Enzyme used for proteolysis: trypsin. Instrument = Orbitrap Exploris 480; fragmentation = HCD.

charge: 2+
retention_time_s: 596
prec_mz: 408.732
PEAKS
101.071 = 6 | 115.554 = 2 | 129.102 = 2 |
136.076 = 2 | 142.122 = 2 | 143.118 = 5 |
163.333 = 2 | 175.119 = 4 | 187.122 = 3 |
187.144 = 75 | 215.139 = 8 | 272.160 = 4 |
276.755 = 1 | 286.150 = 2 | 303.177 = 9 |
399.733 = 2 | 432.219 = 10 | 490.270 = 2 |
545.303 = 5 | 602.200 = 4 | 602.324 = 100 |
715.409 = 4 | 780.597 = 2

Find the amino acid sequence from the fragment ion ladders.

The precursor at m/z 408.732 with charge 2+ has a neutral mass of 815.449 Da.

In the y series, reading runs from the C-terminus and begins at water plus a proton (19.018):
y1 175.119: +156.101 = R
y2 303.177: +128.058 = Q
y3 432.219: +129.042 = E
y4 545.303: +113.084 = L/I
y5 602.324: +57.021 = G
y6 715.409: +113.085 = L/I
Mass difference, last y ion to MH+: 101.05 = T

b series, read from the N-terminus, beginning at a proton (1.007):
b2 215.139: +214.132 = possibly L/I + T (order not shown)
b3 272.160: +57.021 = G

TLGIEQR, calculated mass 815.450 Da, is the peptide that was matched. Caveat: nothing in these steps tells L from I.

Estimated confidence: very high
Explained peaks: y1 175.119, y2 303.177, y3 432.219, y4 545.303, y5 602.324, y6 715.409, b2 215.139, b3 272.160, y2-NH3 286.150, a2 187.144, Imm-Q 101.071